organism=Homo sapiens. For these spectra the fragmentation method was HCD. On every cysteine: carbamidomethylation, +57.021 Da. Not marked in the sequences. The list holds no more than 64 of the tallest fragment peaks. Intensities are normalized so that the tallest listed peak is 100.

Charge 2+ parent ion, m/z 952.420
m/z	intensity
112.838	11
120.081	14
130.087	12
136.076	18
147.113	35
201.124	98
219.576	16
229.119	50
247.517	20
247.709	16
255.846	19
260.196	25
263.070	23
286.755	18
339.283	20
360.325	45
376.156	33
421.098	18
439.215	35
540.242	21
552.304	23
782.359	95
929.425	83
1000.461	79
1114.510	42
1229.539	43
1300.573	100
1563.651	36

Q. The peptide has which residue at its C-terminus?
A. K, that is, lysine.

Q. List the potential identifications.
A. EVLDM(ox)ADNAFDDEYLK [very strong, 99%]

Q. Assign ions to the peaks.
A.
m/z 120.081: immonium F
m/z 130.087: y1-NH3
m/z 136.076: immonium Y
m/z 147.113: y1
m/z 201.124: a2
m/z 229.119: b2
m/z 260.196: y2
m/z 263.070: internal-DM(ox)
m/z 376.156: internal-LDM(ox)
m/z 552.304: y4
m/z 782.359: y6
m/z 929.425: y7
m/z 1000.461: y8
m/z 1114.510: y9
m/z 1229.539: y10
m/z 1300.573: y11

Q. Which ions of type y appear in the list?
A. y1, y2, y4, y6, y7, y8, y9, y10 and y11.